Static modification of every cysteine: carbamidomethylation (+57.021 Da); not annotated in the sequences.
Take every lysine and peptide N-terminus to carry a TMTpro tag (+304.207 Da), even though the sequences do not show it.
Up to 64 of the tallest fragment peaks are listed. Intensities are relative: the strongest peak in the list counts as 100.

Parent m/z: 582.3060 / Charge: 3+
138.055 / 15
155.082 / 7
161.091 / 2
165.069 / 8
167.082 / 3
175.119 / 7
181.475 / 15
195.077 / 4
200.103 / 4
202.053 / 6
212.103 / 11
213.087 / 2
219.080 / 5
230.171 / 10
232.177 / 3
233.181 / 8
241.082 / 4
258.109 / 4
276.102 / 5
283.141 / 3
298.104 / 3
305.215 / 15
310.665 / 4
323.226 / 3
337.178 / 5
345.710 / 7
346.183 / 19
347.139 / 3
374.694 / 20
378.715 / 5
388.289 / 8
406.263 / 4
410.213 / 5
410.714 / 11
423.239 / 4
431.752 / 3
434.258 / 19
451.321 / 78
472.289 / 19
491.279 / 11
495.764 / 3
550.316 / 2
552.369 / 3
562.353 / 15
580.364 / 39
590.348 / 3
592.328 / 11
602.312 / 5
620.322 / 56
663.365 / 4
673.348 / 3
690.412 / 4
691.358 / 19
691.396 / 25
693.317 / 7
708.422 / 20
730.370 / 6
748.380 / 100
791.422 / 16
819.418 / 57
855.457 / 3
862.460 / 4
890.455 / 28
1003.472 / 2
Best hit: EGEAGAAM[Oxidation]QEK
Probability correct: 99%
Formula: C60[13C]14H123N15[15N]4O26S; Explained intensity: 71%; Bond coverage: 10 of 10; Source protein: Testis-specific Y-encoded-like protein 4 (Tspyl4, Q8VD63); Location: 159-169; Measured neutral mass: 1743.896 Da
Explained peaks: b5 748.380; y1 451.321; b6 819.418; b3 620.322; y2 580.364; b7 890.455; y3-17 691.396; y3 708.422; b1 434.258; b4 691.358; a6 791.422; tag ion 305.215; y2-18 562.353; a3 592.328; b2 491.279; y3-18^2+ 345.710; b5-18 730.370; M[Oxidation]Q internal 276.102; AM[Oxidation] internal 219.080; b3-18 602.312; y3-18 690.412; QE internal 258.109; AGA internal 200.103; a7 862.460; a4 663.365; a1 406.263; b4-18 673.348; AM[Oxidation]Q internal 347.139; y4 855.457

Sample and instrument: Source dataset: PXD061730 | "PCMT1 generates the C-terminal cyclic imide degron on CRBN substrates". Species in the dataset: Homo sapiens and Mus musculus. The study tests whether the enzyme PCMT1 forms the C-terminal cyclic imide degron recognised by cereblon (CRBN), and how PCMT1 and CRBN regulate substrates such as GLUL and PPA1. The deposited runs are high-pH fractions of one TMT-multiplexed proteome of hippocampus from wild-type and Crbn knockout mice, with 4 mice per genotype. enzyme=trypsin. Fragmentation was carried out by HCD, with Orbitrap Eclipse as the instrument.